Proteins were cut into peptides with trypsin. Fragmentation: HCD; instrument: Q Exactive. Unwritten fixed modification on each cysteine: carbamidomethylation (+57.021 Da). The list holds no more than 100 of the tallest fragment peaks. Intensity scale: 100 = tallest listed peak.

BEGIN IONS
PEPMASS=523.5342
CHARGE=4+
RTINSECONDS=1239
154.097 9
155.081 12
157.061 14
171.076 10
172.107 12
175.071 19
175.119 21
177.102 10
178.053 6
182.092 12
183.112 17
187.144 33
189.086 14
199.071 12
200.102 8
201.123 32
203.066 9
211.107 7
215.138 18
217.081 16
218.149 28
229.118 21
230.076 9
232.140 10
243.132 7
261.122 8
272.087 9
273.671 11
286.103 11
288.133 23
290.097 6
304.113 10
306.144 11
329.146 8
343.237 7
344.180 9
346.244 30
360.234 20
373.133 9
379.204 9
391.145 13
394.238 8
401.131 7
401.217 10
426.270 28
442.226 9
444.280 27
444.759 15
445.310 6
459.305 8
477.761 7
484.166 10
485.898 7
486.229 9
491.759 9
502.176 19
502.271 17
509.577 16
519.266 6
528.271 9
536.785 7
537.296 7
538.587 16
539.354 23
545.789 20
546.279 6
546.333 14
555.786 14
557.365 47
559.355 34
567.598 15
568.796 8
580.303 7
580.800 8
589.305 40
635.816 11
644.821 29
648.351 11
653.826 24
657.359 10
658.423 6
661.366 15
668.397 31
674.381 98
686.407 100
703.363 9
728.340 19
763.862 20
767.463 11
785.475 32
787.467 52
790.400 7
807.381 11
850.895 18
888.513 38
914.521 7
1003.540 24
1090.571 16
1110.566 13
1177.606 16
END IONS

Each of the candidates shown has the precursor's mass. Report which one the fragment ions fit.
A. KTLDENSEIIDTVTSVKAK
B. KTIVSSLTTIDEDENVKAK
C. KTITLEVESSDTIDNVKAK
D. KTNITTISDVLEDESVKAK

Best fit: C
Looking at matched b and y ions, we get 5 for A, 6 for B, 23 for C and 4 for D.

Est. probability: 0.99
Assigned peaks: 218.15 -> y2, 346.24 -> y3, 445.31 -> y4, 559.36 -> y5, 674.38 -> y6, 787.47 -> y7, 394.24 -> y7^2, 888.51 -> y8, 444.76 -> y8^2, 1003.54 -> y9, 502.27 -> y9^2, 1090.57 -> y10, 545.79 -> y10^2, 1177.61 -> y11, 589.31 -> y11^2, 653.83 -> y12^2, 703.36 -> y13^2, 343.24 -> b3, 444.28 -> b4, 557.37 -> b5, 686.41 -> b6, 785.48 -> b7, 914.52 -> b8, 201.12 -> y2-NH3, 657.36 -> y6-NH3, 536.79 -> y10-H2O^2, 580.30 -> y11-H2O^2, 644.82 -> y12-H2O^2, 426.27 -> b4-H2O, 539.35 -> b5-H2O, 668.40 -> b6-H2O, 767.46 -> b7-H2O, 157.06 -> int SS-H2O, 175.07 -> int SS, 187.14 -> int TI-CO, 189.09 -> int ES-CO, 199.07 -> int ES-H2O, 203.07 -> int SD, 211.11 -> int EV-H2O, 215.14 -> int TI, 217.08 -> int ES, 229.12 -> int EV, 230.08 -> int DN, 243.13 -> int LE, 272.09 -> int SSD-H2O, 286.10 -> int ESS-H2O, 290.10 -> int SSD, 304.11 -> int ESS, 329.15 -> int DNV, 344.18 -> int TLE, 391.15 -> int SSDT, 442.23 -> int IDNV, 580.80 -> y11-H2O^2 isotope